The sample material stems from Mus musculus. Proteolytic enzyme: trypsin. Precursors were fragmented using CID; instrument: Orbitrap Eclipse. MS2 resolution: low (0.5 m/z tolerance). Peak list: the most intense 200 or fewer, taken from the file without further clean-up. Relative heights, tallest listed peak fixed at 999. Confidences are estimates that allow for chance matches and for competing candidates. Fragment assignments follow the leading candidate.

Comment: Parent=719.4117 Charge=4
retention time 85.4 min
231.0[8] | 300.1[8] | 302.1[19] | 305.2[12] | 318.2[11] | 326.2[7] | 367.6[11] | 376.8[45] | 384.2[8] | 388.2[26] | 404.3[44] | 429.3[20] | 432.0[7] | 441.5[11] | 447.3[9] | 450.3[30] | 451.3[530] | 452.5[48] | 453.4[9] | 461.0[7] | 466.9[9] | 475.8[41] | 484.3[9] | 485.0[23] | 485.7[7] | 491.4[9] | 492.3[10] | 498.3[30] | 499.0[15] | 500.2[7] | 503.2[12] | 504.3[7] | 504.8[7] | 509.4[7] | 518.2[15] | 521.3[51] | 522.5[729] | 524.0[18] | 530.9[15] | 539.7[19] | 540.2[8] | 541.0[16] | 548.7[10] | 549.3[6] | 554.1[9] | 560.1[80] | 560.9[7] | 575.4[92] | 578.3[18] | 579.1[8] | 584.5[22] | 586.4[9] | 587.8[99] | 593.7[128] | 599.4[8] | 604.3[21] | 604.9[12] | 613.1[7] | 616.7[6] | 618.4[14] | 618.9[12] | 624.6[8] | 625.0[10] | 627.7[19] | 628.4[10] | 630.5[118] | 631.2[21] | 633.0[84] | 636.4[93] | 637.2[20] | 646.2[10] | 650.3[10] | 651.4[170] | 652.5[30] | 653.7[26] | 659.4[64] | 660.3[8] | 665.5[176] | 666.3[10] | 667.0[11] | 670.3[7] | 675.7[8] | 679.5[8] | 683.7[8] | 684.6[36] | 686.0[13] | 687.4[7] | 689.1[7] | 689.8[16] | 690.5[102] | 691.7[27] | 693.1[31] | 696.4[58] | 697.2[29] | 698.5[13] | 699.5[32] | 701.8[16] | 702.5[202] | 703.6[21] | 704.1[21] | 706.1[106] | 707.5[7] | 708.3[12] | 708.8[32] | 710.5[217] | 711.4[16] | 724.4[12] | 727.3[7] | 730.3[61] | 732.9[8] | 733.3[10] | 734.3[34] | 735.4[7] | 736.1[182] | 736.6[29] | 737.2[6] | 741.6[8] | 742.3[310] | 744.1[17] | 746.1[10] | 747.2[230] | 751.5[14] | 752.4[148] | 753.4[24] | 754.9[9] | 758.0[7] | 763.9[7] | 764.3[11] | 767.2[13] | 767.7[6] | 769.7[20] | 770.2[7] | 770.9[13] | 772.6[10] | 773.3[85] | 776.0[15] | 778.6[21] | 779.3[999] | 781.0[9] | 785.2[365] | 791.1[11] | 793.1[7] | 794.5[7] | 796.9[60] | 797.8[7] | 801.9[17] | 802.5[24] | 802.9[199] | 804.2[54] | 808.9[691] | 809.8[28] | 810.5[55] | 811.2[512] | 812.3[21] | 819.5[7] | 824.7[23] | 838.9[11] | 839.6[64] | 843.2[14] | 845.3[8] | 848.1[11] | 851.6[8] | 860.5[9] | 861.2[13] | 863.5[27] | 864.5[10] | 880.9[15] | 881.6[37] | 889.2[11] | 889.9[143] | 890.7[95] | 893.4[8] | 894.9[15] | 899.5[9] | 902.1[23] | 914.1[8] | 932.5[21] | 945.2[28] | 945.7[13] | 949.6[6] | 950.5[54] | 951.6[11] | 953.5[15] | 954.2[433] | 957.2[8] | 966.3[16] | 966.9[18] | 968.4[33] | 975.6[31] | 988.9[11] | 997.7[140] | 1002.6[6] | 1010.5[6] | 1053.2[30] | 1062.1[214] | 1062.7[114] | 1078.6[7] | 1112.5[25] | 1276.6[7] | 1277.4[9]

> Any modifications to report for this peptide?
Yes - a TMTpro tag on the N-terminus, a TMTpro tag on K5 and a TMTpro tag on K18.

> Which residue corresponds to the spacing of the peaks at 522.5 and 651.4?
The peaks are 128.9 apart, matching glutamate (E) with residue mass 129.0.

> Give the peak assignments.
ion	m/z
y1 +K(+304.21)	451.3
y2 +A	522.5
y3 +E	651.4
y4 +T	752.4
y5 +E	881.6
y6 +S	968.4
b1 +(+304.21)-V	404.3
b3 +SL	604.3
b5 2+ +LK(+304.21)	575.4
b6 2+ +D	633.0
b7 2+ +D	690.5
b8 2+ +L	747.2
b9 2+ +Q	811.2
b10 2+ +G	839.6
b11 2+ +T	889.9
b12 2+ +Q	954.2
b13 2+ +S	997.7
b14 2+ +E	1062.1
y6-H2O	950.5
b4-H2O	699.5
y1 13C	452.5
y3 13C	652.5
y4 13C	753.4
y6-H2O 13C	951.6

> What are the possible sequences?
(+304.21)-VSLLK(+304.21)DDLQGTQSETEAK(+304.21), probability 99%